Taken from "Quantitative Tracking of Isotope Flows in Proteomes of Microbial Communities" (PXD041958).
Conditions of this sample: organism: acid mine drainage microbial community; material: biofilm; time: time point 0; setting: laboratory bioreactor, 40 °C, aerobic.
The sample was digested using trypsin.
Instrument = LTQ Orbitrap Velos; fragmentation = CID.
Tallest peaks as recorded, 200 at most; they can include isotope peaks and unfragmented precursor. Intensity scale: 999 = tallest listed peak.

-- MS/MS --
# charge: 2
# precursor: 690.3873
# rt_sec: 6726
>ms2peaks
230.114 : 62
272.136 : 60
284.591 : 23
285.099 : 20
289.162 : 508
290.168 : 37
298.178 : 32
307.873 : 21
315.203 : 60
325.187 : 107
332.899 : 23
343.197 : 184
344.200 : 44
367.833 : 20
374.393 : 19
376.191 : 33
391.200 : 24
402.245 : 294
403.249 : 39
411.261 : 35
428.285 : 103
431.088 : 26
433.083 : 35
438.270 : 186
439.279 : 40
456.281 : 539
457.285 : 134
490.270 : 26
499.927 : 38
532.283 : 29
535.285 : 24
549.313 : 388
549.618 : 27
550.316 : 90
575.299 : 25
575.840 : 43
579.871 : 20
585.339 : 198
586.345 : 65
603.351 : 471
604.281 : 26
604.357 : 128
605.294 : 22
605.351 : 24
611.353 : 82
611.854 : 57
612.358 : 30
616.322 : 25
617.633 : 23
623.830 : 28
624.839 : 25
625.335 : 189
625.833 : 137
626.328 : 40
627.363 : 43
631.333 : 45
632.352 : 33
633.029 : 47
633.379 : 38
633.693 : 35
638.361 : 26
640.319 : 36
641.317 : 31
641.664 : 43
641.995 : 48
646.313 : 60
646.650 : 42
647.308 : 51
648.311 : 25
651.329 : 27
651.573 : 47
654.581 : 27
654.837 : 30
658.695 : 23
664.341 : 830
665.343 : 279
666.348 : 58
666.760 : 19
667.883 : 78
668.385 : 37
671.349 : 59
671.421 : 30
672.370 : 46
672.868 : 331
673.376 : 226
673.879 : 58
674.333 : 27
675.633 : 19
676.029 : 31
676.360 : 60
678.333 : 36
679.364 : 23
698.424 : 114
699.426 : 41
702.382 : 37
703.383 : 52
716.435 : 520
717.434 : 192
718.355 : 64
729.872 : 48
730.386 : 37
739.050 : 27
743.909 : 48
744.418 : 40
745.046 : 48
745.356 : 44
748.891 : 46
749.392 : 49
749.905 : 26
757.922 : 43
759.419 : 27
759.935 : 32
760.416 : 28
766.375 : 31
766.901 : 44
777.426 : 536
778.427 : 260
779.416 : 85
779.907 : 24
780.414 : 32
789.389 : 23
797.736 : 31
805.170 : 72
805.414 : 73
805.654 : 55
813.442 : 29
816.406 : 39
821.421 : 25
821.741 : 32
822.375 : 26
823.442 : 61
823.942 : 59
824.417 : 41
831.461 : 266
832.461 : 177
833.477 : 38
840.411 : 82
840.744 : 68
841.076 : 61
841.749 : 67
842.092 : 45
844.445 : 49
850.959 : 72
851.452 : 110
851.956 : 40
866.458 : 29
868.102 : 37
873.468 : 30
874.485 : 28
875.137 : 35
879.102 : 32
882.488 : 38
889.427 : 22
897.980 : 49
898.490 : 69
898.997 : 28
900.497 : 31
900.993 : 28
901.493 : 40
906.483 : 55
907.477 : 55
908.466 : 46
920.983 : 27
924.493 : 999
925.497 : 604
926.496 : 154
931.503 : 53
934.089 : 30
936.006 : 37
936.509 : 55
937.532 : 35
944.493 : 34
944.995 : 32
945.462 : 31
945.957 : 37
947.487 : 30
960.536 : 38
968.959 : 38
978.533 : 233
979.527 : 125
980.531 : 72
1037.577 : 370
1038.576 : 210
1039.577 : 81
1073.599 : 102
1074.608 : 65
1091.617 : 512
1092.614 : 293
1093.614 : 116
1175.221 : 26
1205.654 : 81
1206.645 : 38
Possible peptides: {"SAALLFLDFLNR": 0.99}
PTMs: none; Chemical formula: C65H102N16O17; Calculated mass: 1378.7609 Da; Precursor error: -0.6 ppm; Share of listed intensity explained: 65%; Cleavages seen: 10 of 11; Order taken from the database: S1-A2
Peak assignments: 289.16 y2, 402.25 y3, 549.31 y4, 664.34 y5, 777.43 y6, 924.49 y7, 1037.58 y8, 575.84 y9++, 611.35 y10++, 230.11 b3, 343.20 b4, 456.28 b5, 603.35 b6, 716.44 b7, 831.46 b8, 978.53 b9, 1091.62 b10, 1205.65 b11, 272.14 y2-NH3, 532.28 y4-NH3, 647.31 y5-NH3, 759.42 y6-H2O, 906.48 y7-H2O, 638.36 y11-NH3++, 325.19 b4-H2O, 438.27 b5-H2O, 585.34 b6-H2O, 698.42 b7-H2O, 813.44 b8-H2O, 1073.60 b10-H2O, 315.20 a4, 428.29 a5, 290.17 y2 isotope, 344.20 b4 isotope, 403.25 y3 isotope, 457.29 b5 isotope, 550.32 y4 isotope, 586.35 b6-H2O isotope, 604.36 b6 isotope, 611.85 y10++ isotope, 612.36 y10++ 2nd isotope, 648.31 y5-NH3 isotope, 665.34 y5 isotope, 666.35 y5 2nd isotope, 699.43 b7-H2O isotope, 717.43 b7 isotope, 778.43 y6 isotope, 832.46 b8 isotope, 925.50 y7 isotope, 926.50 y7 2nd isotope, 1038.58 y8 isotope, 1039.58 y8 2nd isotope, 1074.61 b10-H2O isotope, 1092.61 b10 isotope, 1093.61 b10 2nd isotope